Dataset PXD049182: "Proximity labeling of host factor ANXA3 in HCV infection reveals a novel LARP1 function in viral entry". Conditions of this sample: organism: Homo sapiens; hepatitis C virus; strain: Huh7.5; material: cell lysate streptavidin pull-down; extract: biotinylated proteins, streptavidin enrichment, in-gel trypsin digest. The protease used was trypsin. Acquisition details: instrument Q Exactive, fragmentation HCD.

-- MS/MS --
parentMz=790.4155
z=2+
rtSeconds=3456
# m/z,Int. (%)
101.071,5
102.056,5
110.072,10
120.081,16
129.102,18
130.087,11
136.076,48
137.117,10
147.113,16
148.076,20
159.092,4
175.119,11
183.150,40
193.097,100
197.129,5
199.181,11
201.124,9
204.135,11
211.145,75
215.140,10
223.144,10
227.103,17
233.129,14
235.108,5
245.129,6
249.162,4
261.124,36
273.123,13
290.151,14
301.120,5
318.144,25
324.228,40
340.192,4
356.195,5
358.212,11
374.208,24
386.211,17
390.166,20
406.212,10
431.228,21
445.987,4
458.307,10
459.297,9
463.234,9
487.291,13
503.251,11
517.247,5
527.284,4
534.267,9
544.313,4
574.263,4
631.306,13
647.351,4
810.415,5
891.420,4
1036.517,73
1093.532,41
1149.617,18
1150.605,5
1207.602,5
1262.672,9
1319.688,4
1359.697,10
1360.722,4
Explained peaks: immonium Y 136.076; y8 1093.532; int. PIL 324.228; b2 261.124; b3 374.208; y1-18 129.102; y1 147.113; a2 233.129; b4 487.291; y1-17 130.087; y3 406.212; a4 459.297; y4 534.267; y4-17 517.247; immonium Q 101.071; b3-18 356.195; y6 810.415; y10 1319.688; y5 647.351
Peptide call: YPILPE[Carbamidomethyl]YLQC[Carbamidomethyl]VK (prob. 50%) / [Carbamidomethyl]-YPILPEYLQC[Carbamidomethyl]VK (prob. 15%)
These differ only in where the modification sits.